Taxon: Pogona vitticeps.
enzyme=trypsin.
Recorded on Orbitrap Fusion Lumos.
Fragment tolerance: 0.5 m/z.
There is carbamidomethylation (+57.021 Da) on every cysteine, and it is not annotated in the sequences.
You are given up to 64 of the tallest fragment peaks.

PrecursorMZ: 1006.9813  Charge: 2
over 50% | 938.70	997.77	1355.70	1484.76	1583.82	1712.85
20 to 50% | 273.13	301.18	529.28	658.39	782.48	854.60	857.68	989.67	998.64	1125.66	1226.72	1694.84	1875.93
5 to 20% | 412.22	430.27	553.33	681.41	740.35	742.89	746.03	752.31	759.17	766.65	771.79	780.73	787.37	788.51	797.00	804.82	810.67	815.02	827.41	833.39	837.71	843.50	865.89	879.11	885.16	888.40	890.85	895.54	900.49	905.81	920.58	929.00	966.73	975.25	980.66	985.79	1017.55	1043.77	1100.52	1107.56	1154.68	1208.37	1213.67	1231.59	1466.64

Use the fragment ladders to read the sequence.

For precursor m/z 1006.9813 and charge 2+: neutral mass 2011.948 Da.

y series, read from the C-terminus, starting from water plus a proton (19.018):
y 553.33: +534.31 = a gap that this step does not resolve
y 681.41: +128.08 = K/Q
y 782.48: +101.07 = T
y 895.54: +113.06 = L/I
y 1125.66: +230.12 = perhaps D + D, or E + T, or M + V (order unknown)
y 1226.72: +101.06 = T
y 1355.70: +128.98 = E
y 1484.76: +129.06 = E
y 1583.82: +99.06 = V
y 1712.85: +129.03 = E
y 1875.93: +163.08 = Y
The whole peptide (MH+) lies 137.03 above the last y ion, matching H

b-ion series, N-terminus onward, starting at 1.007 (a proton):
b2 301.18: +300.17 = perhaps H + Y, or N + W (order unknown)
b3 430.27: +129.09 = E
b4 529.28: +99.01 = V
b5 658.39: +129.11 = E
b6 787.37: +128.98 = E
b7 888.40: +101.03 = T
b8 1017.55: +129.15 = E
b10 1231.59: +214.04 = perhaps D + V, or L/I + T (order unknown)

Joining the ladders at b 1017.55 and y 895.54: 100.87 = T

Together the steps give HYEVEETETLT(K/Q)[534.31 Da], with each open stretch written as its mass. Read L as L or I.

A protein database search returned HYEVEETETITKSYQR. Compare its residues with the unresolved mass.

534.31 Da is SYQR, whose residues add up to 534.255.
The whole peptide comes to 2011.949 Da, against 2011.948 measured.

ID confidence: very high, 99%
Marked peaks: 553.33 y4; 681.41 y5; 782.48 y6; 895.54 y7; 1125.66 y9; 1226.72 y10; 1355.70 y11; 1484.76 y12; 742.89 y12++; 1583.82 y13; 1712.85 y14; 1875.93 y15; 938.70 y15++; 301.18 b2; 430.27 b3; 529.28 b4; 658.39 b5; 787.37 b6; 888.40 b7; 1017.55 b8; 1231.59 b10; 1694.84 y14-H2O; 412.22 b3-H2O; 1100.52 b9-H2O; 1213.67 b10-H2O; 273.13 a2; 997.77 precursor-H2O++